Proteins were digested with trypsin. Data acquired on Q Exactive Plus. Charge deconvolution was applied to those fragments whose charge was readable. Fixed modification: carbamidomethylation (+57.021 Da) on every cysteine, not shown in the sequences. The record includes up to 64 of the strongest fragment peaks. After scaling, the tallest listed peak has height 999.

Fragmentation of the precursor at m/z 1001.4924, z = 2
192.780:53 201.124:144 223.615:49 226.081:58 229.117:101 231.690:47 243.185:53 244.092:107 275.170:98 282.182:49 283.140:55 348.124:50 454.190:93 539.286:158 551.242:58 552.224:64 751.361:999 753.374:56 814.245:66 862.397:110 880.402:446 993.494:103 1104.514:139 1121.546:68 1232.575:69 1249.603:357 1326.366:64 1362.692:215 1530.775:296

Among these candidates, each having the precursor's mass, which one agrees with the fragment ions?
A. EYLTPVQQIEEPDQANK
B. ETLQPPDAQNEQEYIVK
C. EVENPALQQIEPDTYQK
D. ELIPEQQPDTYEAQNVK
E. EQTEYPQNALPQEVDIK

Select C (EVENPALQQIEPDTYQK). The number of matched b and y ions is 0 for A, 0 for B, 11 for C, 0 for D and 0 for E.

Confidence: high, 99%
Identified fragments: 201.12 (a2), 226.08 (internal EN-H2O), 229.12 (b2), 244.09 (internal EN), 275.17 (y2), 282.18 (internal PAL), 283.14 (internal NPA), 454.19 (b4-H2O), 539.29 (y4), 551.24 (b5-H2O), 552.22 (b5-NH3), 751.36 (y6), 753.37 (b7), 862.40 (y7-H2O), 880.40 (y7), 993.49 (y8), 1104.51 (y9-NH3), 1121.55 (y9), 1232.58 (y10-NH3), 1249.60 (y10), 1362.69 (y11), 1530.78 (y13)